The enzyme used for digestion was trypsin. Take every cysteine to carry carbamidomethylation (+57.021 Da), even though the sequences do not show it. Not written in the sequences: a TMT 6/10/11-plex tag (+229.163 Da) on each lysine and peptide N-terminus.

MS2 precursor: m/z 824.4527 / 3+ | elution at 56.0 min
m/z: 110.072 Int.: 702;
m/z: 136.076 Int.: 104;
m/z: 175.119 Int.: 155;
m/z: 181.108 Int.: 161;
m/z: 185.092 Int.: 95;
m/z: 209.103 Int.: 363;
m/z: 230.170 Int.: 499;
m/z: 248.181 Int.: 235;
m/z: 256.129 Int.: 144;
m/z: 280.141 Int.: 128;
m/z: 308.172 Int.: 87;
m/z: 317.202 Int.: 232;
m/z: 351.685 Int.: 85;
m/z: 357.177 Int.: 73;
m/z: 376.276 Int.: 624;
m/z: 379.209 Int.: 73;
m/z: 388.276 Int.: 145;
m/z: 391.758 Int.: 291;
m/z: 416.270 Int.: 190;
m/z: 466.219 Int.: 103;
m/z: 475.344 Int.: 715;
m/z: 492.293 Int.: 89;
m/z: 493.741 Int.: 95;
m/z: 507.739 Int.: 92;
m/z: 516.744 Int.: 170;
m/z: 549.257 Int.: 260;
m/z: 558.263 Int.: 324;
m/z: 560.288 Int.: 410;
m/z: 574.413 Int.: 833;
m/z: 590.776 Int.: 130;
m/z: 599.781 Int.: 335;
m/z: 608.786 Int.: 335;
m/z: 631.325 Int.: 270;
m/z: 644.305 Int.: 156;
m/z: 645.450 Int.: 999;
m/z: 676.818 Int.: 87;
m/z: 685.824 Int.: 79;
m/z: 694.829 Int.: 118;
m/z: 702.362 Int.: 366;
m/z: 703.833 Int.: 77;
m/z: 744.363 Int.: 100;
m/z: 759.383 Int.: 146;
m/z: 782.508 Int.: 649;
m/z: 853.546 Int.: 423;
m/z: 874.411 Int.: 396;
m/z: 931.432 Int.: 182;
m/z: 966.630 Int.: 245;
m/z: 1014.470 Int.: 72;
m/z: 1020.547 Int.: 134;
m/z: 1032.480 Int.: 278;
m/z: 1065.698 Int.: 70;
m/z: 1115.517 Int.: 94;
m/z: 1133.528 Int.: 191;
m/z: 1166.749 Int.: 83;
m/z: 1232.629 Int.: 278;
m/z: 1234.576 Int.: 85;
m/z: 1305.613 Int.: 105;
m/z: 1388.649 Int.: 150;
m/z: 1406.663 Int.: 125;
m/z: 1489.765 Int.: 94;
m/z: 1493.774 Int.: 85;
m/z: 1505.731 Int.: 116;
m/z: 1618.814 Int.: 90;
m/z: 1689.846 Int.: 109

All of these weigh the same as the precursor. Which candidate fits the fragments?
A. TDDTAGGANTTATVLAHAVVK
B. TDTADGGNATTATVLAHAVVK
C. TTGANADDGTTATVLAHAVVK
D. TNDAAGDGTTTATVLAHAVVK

D = TNDAAGDGTTTATVLAHAVVK.

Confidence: secure
Annotated peaks: 110.072 imm. H; 181.108 int AH-CO; 209.103 int AH; 230.170 tag ion; 280.141 int AHA; 308.172 int HAV; 376.276 y1; 379.209 int AHAV; 391.758 y5(2+); 475.344 y2; 560.288 b3; 574.413 y3; 631.325 b4; 645.450 y4; 702.362 b5; 759.383 b6; 782.508 y5; 853.546 y6; 874.411 b7; 931.432 b8; 966.630 y7; 1014.470 b9-H2O; 1032.480 b9; 1065.698 y8; 1115.517 b10-H2O; 1133.528 b10; 1166.749 y9; 1234.576 b11; 1305.613 b12; 1388.649 b13-H2O; 1406.663 b13; 1505.731 b14; 1618.814 b15; 1689.846 b16